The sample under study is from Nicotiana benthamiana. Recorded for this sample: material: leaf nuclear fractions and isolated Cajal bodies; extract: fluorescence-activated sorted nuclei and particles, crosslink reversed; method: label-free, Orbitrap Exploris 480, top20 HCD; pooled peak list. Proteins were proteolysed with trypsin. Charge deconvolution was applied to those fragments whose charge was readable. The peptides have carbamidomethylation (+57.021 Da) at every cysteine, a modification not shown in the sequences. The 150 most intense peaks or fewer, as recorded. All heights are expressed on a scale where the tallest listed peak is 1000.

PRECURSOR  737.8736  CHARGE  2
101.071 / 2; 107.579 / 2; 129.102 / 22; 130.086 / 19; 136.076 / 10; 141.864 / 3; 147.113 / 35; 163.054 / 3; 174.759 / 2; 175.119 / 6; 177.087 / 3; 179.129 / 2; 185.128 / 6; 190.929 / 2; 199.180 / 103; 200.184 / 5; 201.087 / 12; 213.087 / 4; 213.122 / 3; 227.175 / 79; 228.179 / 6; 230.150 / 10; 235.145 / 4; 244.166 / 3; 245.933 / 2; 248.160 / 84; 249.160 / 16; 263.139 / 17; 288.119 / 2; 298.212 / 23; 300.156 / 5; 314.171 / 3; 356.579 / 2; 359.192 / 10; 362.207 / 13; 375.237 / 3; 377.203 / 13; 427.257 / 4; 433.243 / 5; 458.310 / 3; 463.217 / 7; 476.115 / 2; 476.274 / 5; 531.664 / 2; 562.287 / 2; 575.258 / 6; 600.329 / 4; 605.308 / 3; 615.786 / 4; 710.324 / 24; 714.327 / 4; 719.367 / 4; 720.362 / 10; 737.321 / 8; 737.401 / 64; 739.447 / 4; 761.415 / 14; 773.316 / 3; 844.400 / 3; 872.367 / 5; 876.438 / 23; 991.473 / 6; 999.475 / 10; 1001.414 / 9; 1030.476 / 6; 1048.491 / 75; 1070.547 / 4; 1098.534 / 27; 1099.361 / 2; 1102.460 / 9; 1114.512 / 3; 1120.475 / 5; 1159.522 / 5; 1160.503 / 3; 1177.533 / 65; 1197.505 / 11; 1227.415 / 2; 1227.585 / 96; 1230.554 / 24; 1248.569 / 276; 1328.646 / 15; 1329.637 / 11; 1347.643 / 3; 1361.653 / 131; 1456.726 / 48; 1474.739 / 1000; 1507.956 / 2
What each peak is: 129.102 (y1-H2O) | 130.086 (y1-NH3) | 147.113 (y1) | 185.128 (LA internal) | 199.180 (a2) | 200.184 (a2+i) | 201.087 (AE internal) | 227.175 (b2) | 228.179 (b2+i) | 230.150 (y2-H2O) | 248.160 (y2) | 298.212 (b3) | 314.171 (LAE internal) | 359.192 (y3-H2O) | 377.203 (y3) | 427.257 (b4) | 476.274 (y4) | 605.308 (y5) | 615.786 (y11-H2O²⁺) | 714.327 (b7) | 761.415 (y6) | 876.438 (y7) | 991.473 (y8) | 999.475 (b9) | 1030.476 (y9-H2O) | 1048.491 (y9) | 1070.547 (a10) | 1098.534 (b10) | 1159.522 (y10-H2O) | 1160.503 (y10-NH3) | 1177.533 (y10) | 1227.585 (b11) | 1230.554 (y11-H2O) | 1248.569 (y11) | 1361.653 (y12) | 1474.739 (precursor)
Candidates:
1. ILAEGDDREVETK (prob. 99%)
PTMs: none
Molecular formula: C61H103N17O25
Monoisotopic mass: 1473.7311 Da
Precursor mass error: +1.0 ppm
Bond coverage: 12 of 12
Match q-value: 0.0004
Order not fixed by the main ion series: none